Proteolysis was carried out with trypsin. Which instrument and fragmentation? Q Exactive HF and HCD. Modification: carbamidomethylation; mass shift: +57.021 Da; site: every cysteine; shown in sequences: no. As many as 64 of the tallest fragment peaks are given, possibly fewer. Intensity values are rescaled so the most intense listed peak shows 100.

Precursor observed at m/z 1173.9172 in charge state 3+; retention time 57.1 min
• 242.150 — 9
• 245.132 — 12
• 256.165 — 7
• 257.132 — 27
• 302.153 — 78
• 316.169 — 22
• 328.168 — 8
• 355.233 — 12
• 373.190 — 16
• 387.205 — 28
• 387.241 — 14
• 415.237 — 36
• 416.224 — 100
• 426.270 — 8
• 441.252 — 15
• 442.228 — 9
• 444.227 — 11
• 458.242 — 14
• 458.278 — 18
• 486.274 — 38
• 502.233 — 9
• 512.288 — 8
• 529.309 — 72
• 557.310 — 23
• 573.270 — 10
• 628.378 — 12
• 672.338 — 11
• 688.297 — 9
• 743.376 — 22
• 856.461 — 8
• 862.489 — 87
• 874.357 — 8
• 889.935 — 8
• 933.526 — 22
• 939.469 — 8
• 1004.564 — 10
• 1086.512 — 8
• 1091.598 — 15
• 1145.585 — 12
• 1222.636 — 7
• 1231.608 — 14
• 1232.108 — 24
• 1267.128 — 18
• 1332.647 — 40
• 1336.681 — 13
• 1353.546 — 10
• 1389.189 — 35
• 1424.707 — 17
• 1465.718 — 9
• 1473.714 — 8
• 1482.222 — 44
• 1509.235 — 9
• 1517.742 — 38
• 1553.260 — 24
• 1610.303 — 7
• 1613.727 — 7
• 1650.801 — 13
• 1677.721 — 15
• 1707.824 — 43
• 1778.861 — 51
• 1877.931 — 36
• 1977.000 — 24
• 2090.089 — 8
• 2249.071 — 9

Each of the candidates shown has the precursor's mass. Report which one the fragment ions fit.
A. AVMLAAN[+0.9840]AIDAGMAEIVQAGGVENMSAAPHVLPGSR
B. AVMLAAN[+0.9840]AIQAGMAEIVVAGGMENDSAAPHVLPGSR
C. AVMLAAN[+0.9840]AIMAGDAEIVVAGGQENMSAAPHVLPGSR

Choose C, AVMLAAN[+0.9840]AIMAGDAEIVVAGGQENMSAAPHVLPGSR. b and y ions that find a matching peak: 28 for A, 20 for B and 34 for C.

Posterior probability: 99%
Explained peaks: 245.13 = internal ML | 256.17 = internal LAA | 302.15 = b3 | 316.17 = internal MLA | 373.19 = internal IMAG | 387.21 = internal MLAA | 387.24 = a4 | 415.24 = b4 | 416.22 = y4 | 458.28 = a5 | 486.27 = b5 | 512.29 = y5-17 | 529.31 = y5 | 557.31 = b6 | 628.38 = y6 | 672.34 = b7 | 743.38 = b8 | 856.46 = b9 | 862.49 = y8 | 889.94 = y18(2+) | 933.53 = y9 | 939.47 = y19(2+) | 1004.56 = y10 | 1091.60 = y11 | 1145.59 = y23(2+) | 1222.64 = y12 | 1231.61 = y25(2+) | 1232.11 = y25(2+)+i | 1267.13 = y26(2+) | 1332.65 = y27(2+) | 1336.68 = y13 | 1389.19 = y28(2+) | 1424.71 = y29(2+) | 1465.72 = y14 | 1473.71 = y30-17(2+) | 1482.22 = y30(2+) | 1509.24 = y31-17(2+) | 1517.74 = y31(2+) | 1553.26 = y32(2+) | 1650.80 = y16 | 1707.82 = y17 | 1778.86 = y18 | 1877.93 = y19 | 1977.00 = y20 | 2090.09 = y21